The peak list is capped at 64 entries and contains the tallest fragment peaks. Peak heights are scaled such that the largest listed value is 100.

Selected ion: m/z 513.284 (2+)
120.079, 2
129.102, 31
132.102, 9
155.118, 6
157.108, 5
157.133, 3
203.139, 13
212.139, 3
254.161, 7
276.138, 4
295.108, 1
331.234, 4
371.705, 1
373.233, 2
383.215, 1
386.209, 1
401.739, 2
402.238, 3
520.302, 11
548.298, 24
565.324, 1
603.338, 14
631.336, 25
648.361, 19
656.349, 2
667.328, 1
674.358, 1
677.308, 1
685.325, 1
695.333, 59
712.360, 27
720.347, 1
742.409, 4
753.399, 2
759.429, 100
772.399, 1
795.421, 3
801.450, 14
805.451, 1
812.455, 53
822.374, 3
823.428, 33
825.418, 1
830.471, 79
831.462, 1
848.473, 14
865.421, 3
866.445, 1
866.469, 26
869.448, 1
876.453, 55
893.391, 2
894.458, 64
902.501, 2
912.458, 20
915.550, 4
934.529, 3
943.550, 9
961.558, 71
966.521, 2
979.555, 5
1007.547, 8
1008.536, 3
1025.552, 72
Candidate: RPFFM(ox)KAL (99%)
PTMs: oxidation on M5
Elemental formula: C49H76N12O10S
Share of listed intensity explained: 55%
Cleavages seen: 5 of 7
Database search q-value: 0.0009
Organism: Homo sapiens
Observed mass: 1024.553 Da
Stretches of unproven order: R1-P2
Fragment ions: 120.079 (imm F); 132.102 (y1); 203.139 (y2); 254.161 (b2); 331.234 (y3); 373.233 (a3); 383.215 (b3-H2O); 520.302 (a4); 548.298 (b4); 631.336 (b5-CH4SO); 667.328 (internal PFFM(ox)K); 695.333 (b5); 759.429 (b6-CH4SO); 772.399 (y6); 823.428 (b6); 830.471 (b7-CH4SO); 866.469 (a7); 876.453 (b7-H2O); 894.458 (b7)

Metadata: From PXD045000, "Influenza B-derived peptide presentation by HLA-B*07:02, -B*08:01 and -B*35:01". Sample: Homo sapiens. Sample details: strain: C1R.B*07:02; material: B-lymphoblastoid cells; genotype: transfected with HLA-B*07:02; treatment: uninfected; extract: HLA class I peptides immunopurified with W6/32 antibody; fraction: pool 6. There was no protease digestion in this experiment. Data were collected on Q Exactive.